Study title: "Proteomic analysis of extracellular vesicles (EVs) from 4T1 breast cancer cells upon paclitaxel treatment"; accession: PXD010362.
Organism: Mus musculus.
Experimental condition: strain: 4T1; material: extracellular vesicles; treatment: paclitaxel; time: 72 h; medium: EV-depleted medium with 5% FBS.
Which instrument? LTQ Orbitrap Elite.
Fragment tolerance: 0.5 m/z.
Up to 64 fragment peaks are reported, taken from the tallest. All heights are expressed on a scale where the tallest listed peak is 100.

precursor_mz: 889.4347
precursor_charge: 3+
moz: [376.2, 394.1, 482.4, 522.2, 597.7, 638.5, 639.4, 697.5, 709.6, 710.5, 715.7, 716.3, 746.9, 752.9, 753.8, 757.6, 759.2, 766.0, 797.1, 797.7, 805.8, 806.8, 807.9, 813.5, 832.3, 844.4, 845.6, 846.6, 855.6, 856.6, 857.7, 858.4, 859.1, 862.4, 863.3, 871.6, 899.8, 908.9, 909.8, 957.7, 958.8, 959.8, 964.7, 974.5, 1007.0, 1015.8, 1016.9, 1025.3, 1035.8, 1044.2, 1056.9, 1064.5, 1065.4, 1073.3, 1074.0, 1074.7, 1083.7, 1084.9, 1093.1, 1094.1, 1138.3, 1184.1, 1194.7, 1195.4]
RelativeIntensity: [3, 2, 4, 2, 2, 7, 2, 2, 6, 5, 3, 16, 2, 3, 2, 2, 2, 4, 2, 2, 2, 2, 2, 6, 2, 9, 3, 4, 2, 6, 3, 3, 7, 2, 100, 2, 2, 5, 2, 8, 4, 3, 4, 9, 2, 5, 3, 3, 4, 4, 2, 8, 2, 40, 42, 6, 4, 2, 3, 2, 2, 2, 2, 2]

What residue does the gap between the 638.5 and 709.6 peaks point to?
The residue mass of alanine (A) is 71.0, which matches the gap of 71.1.

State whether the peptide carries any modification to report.
Yes. On the peptide: ammonia loss on the N-terminus and carbamidomethylation on C1.

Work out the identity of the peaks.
[(376.2, "b3-H2O"), (482.4, "y4"), (638.5, "y6"), (639.4, "y6 isotope"), (709.6, "y7"), (766.0, "y14++"), (844.4, "y16++"), (856.6, "y8"), (857.7, "y8 isotope"), (957.7, "y9"), (958.8, "y9 isotope"), (974.5, "y18++"), (1064.5, "y20-H2O++ or y20-NH3++"), (1073.3, "y20++"), (1093.1, "b20++")]

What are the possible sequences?
(-nh3)-C(cam)SYQPTMEGVHTVHVTFAGVPIPR
Confidence in the match: 99%
Other candidates: -

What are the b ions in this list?
b20.